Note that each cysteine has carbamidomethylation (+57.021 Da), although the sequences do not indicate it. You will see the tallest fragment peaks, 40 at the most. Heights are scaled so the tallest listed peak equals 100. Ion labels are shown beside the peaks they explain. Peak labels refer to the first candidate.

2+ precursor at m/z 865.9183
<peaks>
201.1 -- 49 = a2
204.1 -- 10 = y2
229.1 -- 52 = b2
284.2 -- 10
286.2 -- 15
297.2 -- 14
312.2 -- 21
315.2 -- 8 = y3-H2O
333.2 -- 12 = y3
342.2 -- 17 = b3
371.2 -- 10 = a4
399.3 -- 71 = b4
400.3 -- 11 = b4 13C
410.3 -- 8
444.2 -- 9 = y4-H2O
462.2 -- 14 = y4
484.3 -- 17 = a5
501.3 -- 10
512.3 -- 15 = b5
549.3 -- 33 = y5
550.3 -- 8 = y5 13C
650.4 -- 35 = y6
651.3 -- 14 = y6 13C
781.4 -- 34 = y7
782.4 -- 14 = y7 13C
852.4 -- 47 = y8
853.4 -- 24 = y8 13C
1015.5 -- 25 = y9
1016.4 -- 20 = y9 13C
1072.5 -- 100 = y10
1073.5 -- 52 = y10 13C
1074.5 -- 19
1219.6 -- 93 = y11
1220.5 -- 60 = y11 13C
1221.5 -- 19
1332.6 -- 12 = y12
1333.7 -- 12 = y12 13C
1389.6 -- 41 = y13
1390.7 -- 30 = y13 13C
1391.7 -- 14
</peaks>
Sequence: DLLGLFGYAMTSEEGK (secure)
PTMs: none | Calculated monoisotopic mass: 1729.8233 Da | Bonds covered: 13 of 15 | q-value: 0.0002 | Observed mass: 1729.822 Da

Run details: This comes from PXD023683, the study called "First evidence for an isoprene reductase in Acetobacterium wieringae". An anaerobic enrichment culture dominated by Acetobacterium wieringae (with a minor Comamonas sp.) was grown on H2/bicarbonate with or without isoprene to find proteins involved in isoprene reduction to methylbutene. Label-free comparative metaproteomics of replicate cultures from both conditions was combined with metagenome-assembled genomes. Sample details: organism: enrichment culture (Acetobacterium wieringae and Comamonas sp.); material: cells; medium: H2/bicarbonate minimal medium; treatment: isoprene; time: 10 days. The proteins had been digested by trypsin. Which instrument and fragmentation? Orbitrap Fusion Lumos and HCD. Fragments were measured at unit resolution, so match them within 0.5 m/z.